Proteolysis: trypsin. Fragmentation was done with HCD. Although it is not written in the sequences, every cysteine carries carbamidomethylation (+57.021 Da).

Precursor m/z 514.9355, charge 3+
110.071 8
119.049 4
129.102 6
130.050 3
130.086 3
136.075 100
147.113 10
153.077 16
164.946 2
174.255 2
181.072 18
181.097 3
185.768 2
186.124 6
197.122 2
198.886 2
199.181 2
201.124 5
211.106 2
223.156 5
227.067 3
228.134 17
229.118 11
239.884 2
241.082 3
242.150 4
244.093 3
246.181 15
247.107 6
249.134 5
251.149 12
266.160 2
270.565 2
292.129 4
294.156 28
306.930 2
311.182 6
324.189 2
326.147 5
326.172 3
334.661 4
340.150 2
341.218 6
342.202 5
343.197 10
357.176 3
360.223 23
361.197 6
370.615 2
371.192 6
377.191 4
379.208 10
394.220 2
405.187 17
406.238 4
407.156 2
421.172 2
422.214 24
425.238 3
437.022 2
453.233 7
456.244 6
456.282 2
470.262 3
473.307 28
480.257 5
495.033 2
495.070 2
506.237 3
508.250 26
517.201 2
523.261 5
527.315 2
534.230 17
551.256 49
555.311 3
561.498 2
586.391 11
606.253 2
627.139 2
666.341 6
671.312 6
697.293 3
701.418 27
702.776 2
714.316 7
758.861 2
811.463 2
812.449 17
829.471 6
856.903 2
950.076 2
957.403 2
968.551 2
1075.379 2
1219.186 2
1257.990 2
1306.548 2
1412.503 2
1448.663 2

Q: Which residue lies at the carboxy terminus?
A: That is lysine (K).

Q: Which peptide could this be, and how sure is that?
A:
1. (carb)-HLQEYQDLLNVK, 99%

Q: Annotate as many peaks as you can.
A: 110.071 [imm. H] | 129.102 [y1-H2O] | 130.086 [y1-NH3] | 136.075 [imm. Y] | 147.113 [y1] | 153.077 [a1] | 181.072 [b1] | 201.124 [int(DL-CO)] | 228.134 [int(LN)] | 229.118 [int(DL)] | 242.150 [int(LQ)] | 244.093 [int(QD)] | 246.181 [y2] | 266.160 [a2] | 292.129 [int(YQ)] | 294.156 [b2] | 341.218 [int(LLN)] | 342.202 [int(DLL)] | 343.197 [y3-NH3] | 357.176 [int(QDL)] | 360.223 [y3] | 371.192 [int(LQE)] | 394.220 [a3] | 405.187 [b3-NH3] | 406.238 [y7-H2O++] | 407.156 [int(YQD)] | 421.172 [int(QEY)] | 422.214 [b3] | 456.244 [int(DLLN)] | 456.282 [y4-NH3] | 470.262 [int(QDLL)] | 473.307 [y4] | 523.261 [a4] | 534.230 [b4-NH3] | 551.256 [b4] | 586.391 [y5] | 697.293 [b5-NH3] | 701.418 [y6] | 714.316 [b5] | 811.463 [y7-H2O] | 812.449 [y7-NH3] | 829.471 [y7] | 957.403 [b7]

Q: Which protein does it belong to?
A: Glial fibrillary acidic protein (GFAP, P14136), residues 345 to 356.

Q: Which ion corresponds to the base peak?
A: Peak m/z 136.075 -> imm. Y: the immonium ion of tyrosine.

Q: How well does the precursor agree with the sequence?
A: From the calculated m/z, 514.9352, an error of +0.6 ppm follows.